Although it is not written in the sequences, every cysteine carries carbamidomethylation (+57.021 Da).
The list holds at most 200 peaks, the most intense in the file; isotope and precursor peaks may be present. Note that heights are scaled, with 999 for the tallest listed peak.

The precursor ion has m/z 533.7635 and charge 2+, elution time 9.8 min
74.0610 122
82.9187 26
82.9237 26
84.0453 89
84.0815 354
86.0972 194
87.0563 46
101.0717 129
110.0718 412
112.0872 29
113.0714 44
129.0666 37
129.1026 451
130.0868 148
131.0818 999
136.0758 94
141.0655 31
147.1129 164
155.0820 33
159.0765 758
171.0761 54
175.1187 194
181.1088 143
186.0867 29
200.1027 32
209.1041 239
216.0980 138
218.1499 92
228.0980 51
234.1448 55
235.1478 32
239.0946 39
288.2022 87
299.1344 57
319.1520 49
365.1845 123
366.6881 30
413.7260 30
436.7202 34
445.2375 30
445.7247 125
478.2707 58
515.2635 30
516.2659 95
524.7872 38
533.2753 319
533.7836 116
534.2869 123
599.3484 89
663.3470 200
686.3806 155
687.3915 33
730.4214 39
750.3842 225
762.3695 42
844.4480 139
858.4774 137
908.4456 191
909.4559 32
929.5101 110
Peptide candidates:
#1 SAGTSGQLM(+15.99)AK: confident
PTMs: oxidation on M9
Intensity explained: 64%
Source protein: Large ribosomal subunit protein uL2 (rplB, Q1D772)
Taxon: Myxococcus xanthus
Precursor neutral mass: 1065.512 Da
Matched peaks:
mz,ion
131.0818,a2
159.0765,b2
129.1026,y1-18
84.0815,Imm-K-17
750.3842,y7
663.3470,y6
86.0972,Imm-L/I
908.4456,y9
147.1129,y1
686.3806,y7-64
130.0868,y1-17
844.4480,y9-64
216.0980,b3
101.0717,Imm-Q
445.7247,y9-18^2
365.1845,y3
74.0610,Imm-T
218.1499,y2
599.3484,y6-64
84.0453,Imm-Q-17
478.2707,y4
299.1344,b4-18
129.0666,internal-AG
909.4559,y9 isotope
141.0655,b2-18
366.6881,y7-18^2
186.0867,internal-GQ

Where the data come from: Source organism: Myxococcus xanthus DK 1622. Cells lysed in 2% SLS at 95 °C, reduced (TCEP), alkylated (iodoacetamide), acetone precipitated, trypsin digested, C18 desalted; nanoLC C18 120 min gradient on Q Exactive Plus, data-dependent MS/MS, label-free quantification (iBAQ). Sample conditions: strain: DK1622 derivative. Peptides were generated by digestion with trypsin.